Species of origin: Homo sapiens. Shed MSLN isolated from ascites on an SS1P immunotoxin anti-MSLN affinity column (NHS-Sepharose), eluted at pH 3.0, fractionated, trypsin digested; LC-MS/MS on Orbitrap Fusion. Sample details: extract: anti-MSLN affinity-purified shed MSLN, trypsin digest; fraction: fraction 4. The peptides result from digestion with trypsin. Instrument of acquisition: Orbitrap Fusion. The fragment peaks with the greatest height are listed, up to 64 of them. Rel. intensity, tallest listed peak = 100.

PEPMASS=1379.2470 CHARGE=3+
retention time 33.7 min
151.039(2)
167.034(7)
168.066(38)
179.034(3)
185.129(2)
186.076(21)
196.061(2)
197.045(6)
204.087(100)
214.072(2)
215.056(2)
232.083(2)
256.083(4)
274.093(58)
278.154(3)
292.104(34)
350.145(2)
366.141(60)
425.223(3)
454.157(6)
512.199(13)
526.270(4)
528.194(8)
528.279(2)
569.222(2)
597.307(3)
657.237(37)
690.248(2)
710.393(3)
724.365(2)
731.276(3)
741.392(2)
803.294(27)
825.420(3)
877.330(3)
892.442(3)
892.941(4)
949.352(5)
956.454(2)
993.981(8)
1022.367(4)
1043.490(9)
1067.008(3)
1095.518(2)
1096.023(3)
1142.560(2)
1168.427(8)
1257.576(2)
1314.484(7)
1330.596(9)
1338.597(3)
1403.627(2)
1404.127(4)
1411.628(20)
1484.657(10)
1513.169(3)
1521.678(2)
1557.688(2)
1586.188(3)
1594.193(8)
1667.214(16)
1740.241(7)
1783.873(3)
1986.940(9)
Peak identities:
278.154: y2 +MK
425.223: y3 +F
526.270: y4 +T
597.307: y5 +A
710.393: y6 +L
825.420: y7 +D
956.454: y8 +M
1043.490: y9 +S
1142.560: y10 +V
185.129: b2 +AL
528.279: b5 +SQQ
741.392: b7 +NV
724.365: b7-17
168.066: HexNAc-2H2O oxonium
186.076: HexNAc-H2O oxonium
204.087: HexNAc oxonium
274.093: NeuAc-H2O oxonium
292.104: NeuAc oxonium
366.141: HexHexNAc oxonium
512.199: HexHexNAcFuc oxonium
528.194: Hex2HexNAc oxonium
657.237: HexHexNAcNeuAc oxonium
892.442: Y0^2
993.981: Y1^2
1067.008: Y1+Fuc^2
1095.518: Y2^2
1257.576: Y4^2
1338.597: Y5^2
1783.873: Y0
1986.940: Y1
892.941: Y0^2 13C
1096.023: Y2^2 13C
Peptide: ALSQQN(HexNAc4Hex5Fuc1NeuAc2)VSMDLATFMK with an M+1 precursor
ID confidence: 0.90
Elemental formula: C166H272N26O90S2
Monoisotopic mass: 4133.6948 Da
Explained intensity: 71%
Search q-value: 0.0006
Taxon: Homo sapiens
Measured neutral mass: 4134.719 Da (M+1 peak)
Residues whose order the peaks leave open: A1-L2, S3-Q5, M15-K16